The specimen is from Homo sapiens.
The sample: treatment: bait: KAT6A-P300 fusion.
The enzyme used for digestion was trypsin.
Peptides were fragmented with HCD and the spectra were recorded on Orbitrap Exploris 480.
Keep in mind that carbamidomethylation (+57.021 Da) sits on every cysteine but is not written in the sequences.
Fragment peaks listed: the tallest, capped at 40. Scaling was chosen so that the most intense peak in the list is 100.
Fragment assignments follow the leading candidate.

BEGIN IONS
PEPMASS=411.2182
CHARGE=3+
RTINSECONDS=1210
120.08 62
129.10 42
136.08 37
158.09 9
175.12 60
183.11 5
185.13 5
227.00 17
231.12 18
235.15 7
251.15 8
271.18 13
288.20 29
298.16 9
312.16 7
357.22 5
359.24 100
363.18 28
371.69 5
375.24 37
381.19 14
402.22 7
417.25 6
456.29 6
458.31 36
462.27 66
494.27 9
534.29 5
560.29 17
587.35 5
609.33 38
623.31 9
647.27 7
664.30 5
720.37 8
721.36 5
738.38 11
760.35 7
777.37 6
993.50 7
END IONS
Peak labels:
175.12  y1 +R
288.20  y2 +L
375.24  y3 +S
462.27  y4 +S
609.33  y5 +F
738.38  y6 +E
381.19  b3 +DKH
494.27  b4 +L
623.31  b5 +E
312.16  b5 2+
158.09  y1-NH3
271.18  y2-NH3
357.22  y3-H2O
720.37  y6-H2O
363.18  b3-H2O
251.15  int. HL
120.08  imm. F
Peptide call: DKHLEFSSLR
Est. probability: 99%
PTMs: none | Chemical formula: C54H86N16O17 | Calculated mass: 1230.6357 Da | Precursor mass error: -2.4 ppm | Share of listed intensity explained: 53% | Source protein: Histone acetyltransferase p300 (EP300, Q09472) | Organism: Homo sapiens | Precursor neutral mass: 1230.633 Da